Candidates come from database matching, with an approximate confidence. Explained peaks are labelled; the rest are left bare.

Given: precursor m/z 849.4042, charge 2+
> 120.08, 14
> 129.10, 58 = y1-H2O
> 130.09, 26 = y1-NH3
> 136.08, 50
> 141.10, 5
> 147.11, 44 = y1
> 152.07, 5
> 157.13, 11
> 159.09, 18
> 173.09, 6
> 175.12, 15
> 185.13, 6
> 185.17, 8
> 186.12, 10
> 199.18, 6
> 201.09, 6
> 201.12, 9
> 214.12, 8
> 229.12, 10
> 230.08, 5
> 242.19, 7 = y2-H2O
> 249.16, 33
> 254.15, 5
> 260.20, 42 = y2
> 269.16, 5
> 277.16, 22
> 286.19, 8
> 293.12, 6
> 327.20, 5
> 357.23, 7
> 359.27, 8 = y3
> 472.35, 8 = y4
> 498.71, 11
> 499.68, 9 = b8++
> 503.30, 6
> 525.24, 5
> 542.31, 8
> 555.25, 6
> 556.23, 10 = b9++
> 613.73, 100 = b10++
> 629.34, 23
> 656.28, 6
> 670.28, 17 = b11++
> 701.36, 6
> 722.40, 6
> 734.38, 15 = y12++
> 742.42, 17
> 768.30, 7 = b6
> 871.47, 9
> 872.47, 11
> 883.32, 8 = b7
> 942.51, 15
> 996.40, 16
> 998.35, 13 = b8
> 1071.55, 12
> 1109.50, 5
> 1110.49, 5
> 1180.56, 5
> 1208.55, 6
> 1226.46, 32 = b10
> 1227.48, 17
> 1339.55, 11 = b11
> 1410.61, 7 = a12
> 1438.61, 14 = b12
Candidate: DDHRDEDDIDLVIK (99%)
Modified residues: none; Chemical formula: C70H112N20O29; Monoisotopic mass: 1696.7904 Da; Explained intensity: 48%; Cleavages seen: 9 of 13; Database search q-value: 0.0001; Source protein: Hypothetical (Triheme) protein (KsCSTR_28140, Q1Q0T9); Position in protein: 195-208; Taxon: Kuenenia stuttgartiensis; Observed mass: 1696.794 Da; Residues whose order the peaks leave open: H3-E6

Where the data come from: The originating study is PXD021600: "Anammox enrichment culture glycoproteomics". The study covers Candidatus Kuenenia stuttgartensis and Candidatus Brocadia sapporoensis. The enzyme used for digestion was trypsin. Fragment spectra were generated by HCD and measured on Q Exactive.